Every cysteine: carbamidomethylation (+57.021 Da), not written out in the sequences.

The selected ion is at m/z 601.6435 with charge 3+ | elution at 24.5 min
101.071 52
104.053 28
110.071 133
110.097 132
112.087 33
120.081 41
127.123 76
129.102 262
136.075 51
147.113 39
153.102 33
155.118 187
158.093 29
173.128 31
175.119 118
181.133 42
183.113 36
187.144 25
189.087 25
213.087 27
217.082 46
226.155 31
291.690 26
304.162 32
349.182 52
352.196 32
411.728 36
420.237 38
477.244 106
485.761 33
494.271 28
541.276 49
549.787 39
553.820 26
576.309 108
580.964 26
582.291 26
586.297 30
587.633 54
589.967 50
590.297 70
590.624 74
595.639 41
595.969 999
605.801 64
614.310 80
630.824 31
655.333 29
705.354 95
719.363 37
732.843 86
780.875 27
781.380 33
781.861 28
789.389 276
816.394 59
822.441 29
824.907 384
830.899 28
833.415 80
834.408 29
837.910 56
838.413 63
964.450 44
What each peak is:
y1 175.119
y3 349.182
y4 477.244
y5 576.309
y6 705.354
y7 833.415
y8 964.450
y12^2+ 732.843
y13^2+ 789.389
y14^2+ 824.907
b1 155.118
b2 226.155
b5^2+ 291.690
b7^2+ 420.237
b8^2+ 485.761
b9^2+ 549.787
b10^2+ 614.310
y1-NH3 158.093
y13-NH3^2+ 780.875
b7-NH3 822.441
b7-NH3^2+ 411.728
b9-NH3^2+ 541.276
b10-NH3^2+ 605.801
b11-NH3^2+ 655.333
b12-NH3^2+ 719.363
a1 127.123
parent-H2O^3+ 595.639
parent-NH3^3+ 595.969
Imm-Q 101.071
Imm-M 104.053
Imm-R-NH3 112.087
y13-NH3^2+ iso1 781.380
Peptide matches:
1. (+26)-KALSRQEMQEVQSSR: high
PTMs: an acetaldehyde adduct on the N-terminus | Theoretical neutral mass: 1801.9105 Da | Matched intensity: 67% | Cleavages seen: 11 of 14 | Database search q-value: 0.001 | Protein match: Heterogeneous nuclear ribonucleoproteins A2/B1 (HNRNPA2B1, P22626) | Location: 186-200 | Species: Homo sapiens | Precursor neutral mass: 1801.909 Da | Order taken from the database: S4-R5, Q6-E7

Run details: Species sampled: Homo sapiens. Proteolysis: trypsin. The instrument in this experiment was Orbitrap Exploris 240; ions were fragmented by HCD.